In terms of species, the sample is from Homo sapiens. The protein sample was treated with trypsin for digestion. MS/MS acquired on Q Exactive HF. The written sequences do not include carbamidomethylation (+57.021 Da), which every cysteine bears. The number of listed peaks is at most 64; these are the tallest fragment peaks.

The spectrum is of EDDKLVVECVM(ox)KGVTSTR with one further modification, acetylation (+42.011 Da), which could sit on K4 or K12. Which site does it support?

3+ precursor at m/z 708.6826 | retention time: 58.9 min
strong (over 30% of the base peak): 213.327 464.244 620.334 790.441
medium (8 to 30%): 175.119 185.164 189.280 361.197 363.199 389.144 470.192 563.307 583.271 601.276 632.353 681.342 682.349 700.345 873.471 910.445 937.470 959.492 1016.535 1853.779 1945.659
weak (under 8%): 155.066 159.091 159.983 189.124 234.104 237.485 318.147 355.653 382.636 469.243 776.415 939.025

It is on K12, making the peptide EDDKLVVECVM(ox)K(ac)GVTSTR. A fit to b6 at 700.345, y7 at 790.441 and y8 at 937.470 is obtained with K12 and not with K4.

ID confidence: 99%
Assignments: 175.119 is y1 | 318.147 is int(M(ox)K(ac)) | 363.199 is y3 | 389.144 is int(VEC) | 464.244 is y4 | 469.243 is y8²⁺ | 470.192 is b4-H2O | 563.307 is y5 | 583.271 is b5-H2O | 601.276 is b5 | 620.334 is y6 | 682.349 is b6-H2O | 700.345 is b6 | 790.441 is y7 | 873.471 is y8-CH4SO | 910.445 is b8-H2O | 937.470 is y8